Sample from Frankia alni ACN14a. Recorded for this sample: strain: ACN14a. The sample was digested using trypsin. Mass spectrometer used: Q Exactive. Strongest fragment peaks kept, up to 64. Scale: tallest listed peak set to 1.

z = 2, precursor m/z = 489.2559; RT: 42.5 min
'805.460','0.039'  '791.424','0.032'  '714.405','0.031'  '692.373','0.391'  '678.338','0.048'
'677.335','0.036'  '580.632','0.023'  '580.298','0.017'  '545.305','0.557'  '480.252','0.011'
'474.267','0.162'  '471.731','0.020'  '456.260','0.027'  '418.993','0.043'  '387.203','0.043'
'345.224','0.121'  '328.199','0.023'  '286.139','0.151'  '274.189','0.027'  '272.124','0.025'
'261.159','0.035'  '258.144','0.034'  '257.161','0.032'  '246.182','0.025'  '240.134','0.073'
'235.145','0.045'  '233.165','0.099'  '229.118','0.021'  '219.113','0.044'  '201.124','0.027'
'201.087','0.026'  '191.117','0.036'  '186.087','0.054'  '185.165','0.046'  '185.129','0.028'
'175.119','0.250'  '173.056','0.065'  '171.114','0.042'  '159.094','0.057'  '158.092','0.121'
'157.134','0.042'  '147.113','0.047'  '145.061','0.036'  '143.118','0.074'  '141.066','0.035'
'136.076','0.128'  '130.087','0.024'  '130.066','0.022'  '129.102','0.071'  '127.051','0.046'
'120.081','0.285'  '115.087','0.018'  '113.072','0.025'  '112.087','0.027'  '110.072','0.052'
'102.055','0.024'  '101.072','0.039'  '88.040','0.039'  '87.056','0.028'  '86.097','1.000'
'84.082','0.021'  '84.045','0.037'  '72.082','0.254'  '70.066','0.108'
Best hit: GDLFAEAVR (high)
Modified residues: none | Calculated monoisotopic mass: 976.4978 Da | Precursor error: -0.6 ppm | Cleavages seen: 7 of 8 | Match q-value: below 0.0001 | Protein match: UDP-N-acetylmuramoylalanine--D-glutamate ligase (murD, Q0RNP3) | Location: 449-457 | Organism: Frankia alni | Observed mass: 976.497 Da | Residues whose order the peaks leave open: G1-D2
Explained peaks: 175.119 (y1) | 274.189 (y2) | 345.224 (y3) | 474.267 (y4) | 545.305 (y5) | 692.373 (y6) | 805.460 (y7) | 173.056 (b2) | 286.139 (b3) | 158.092 (y1-NH3) | 257.161 (y2-NH3) | 328.199 (y3-NH3) | 456.260 (y4-H2O) | 145.061 (a2) | 258.144 (a3) | 480.252 (precursor-H2O++) | 143.118 (AV-CO internal) | 171.114 (AV internal) | 191.117 (FA-CO internal) | 201.087 (AE internal) | 201.124 (DL-CO internal) | 219.113 (FA internal) | 229.118 (DL internal) | 233.165 (LF-CO internal) | 261.159 (LF internal) | 272.124 (AEA internal) | 72.082 (Imm-V) | 84.045 (Imm-E-H2O) | 86.097 (Imm-L/I) | 88.040 (Imm-D) | 102.055 (Imm-E) | 112.087 (Imm-R-NH3) | 120.081 (Imm-F)